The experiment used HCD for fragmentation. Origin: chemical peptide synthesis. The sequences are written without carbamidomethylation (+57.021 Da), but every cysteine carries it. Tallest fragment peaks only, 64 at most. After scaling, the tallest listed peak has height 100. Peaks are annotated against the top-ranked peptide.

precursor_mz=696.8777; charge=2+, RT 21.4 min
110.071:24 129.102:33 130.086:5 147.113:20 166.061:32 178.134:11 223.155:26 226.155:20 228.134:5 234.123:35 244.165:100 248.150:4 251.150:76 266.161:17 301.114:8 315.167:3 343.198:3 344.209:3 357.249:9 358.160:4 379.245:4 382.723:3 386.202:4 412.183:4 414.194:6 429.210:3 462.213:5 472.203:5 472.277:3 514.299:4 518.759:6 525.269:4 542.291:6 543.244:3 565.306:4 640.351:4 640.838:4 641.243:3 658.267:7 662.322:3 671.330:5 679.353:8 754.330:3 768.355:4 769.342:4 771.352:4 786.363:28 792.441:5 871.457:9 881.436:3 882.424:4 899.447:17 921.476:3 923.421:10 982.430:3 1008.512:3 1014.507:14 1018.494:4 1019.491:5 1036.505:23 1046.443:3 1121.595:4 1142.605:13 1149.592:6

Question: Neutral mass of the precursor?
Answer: Applying (m/z − 1.00728) × 2 yields 1391.741 Da.

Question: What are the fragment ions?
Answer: 147.113 y1 +K | 244.165 y2 +P | 357.249 y3 +I | 472.277 y4 +D | 1014.507 y9 | 1142.605 y10 +K | 251.150 b2 +LH | 379.245 b3 +K | 565.306 b5 +GE | 679.353 b6 +N | 792.441 b7 +I | 921.476 b8 +E | 1036.505 b9 +D | 518.759 b9++ | 1149.592 b10 +I | 129.102 y1-H2O | 130.086 y1-NH3 | 226.155 y2-H2O | 662.322 b6-NH3 | 1018.494 b9-H2O | 223.155 a2 | 1008.512 a9 | 1121.595 a10 | 228.134 NI internal | 266.161 HK internal | 301.114 GEN internal | 315.167 KGE internal | 358.160 IED internal | 429.210 KGEN internal | 472.203 NIED internal | 110.071 Imm-H | 1019.491 b9-H2O isotope

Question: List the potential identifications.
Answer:
1. LHKGENIEDIPK	0.99

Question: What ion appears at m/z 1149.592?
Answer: The peak at m/z 1149.592 is assigned to b10, which represents the first 10 residues (LHKGENIEDI), charge 1+.